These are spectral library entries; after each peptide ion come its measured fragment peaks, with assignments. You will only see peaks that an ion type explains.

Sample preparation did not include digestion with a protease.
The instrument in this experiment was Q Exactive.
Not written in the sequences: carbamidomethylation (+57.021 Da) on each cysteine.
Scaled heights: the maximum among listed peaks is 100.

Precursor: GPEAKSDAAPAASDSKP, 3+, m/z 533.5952
141.102 19 internal AP-CO
155.082 15 b2+
169.097 27 internal AP
198.124 12 internal KS-H2O
216.134 42 internal KS
227.103 15 internal PE
240.134 13 internal AAP
274.104 13 internal SDA
284.125 16 b3+
327.166 11 a4+
331.198 15 y3+
345.141 7 internal SDAA
355.162 14 b4+
361.136 17 internal ASDS
386.696 60 y8++
442.193 44 internal PAASD
483.256 11 b5+
529.225 12 internal PAASDS
604.294 26 y6+
657.321 56 y7-H2O+
667.306 6 b7-H2O+
675.330 31 y7+
685.317 11 b7+
756.352 45 b8+
772.384 46 y8+
809.380 11 b9-H2O+
827.390 100 b9+
Assignment confidence: almost certain

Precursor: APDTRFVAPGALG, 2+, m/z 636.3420
141.102 5 a2+
155.082 24 internal PG
157.134 6 internal AL-CO
169.097 5 b2+
185.129 5 internal AL
189.124 30 y2+
226.119 60 internal APG
297.156 15 internal APGA
339.203 18 internal PGAL
414.235 40 y5+
429.728 6 b8++
485.274 7 y6+
506.765 32 b10++
541.272 7 b5+
542.284 15 b11++
688.338 9 b6+
716.374 7 internal PDTRFV
759.415 19 a7+
787.410 48 b7+
830.453 31 a8+
858.448 99 b8+
984.527 5 a10+
1012.522 39 b10+
1055.565 58 a11+
1083.559 100 b11+
1103.583 5 y11+
Assignment confidence: almost certain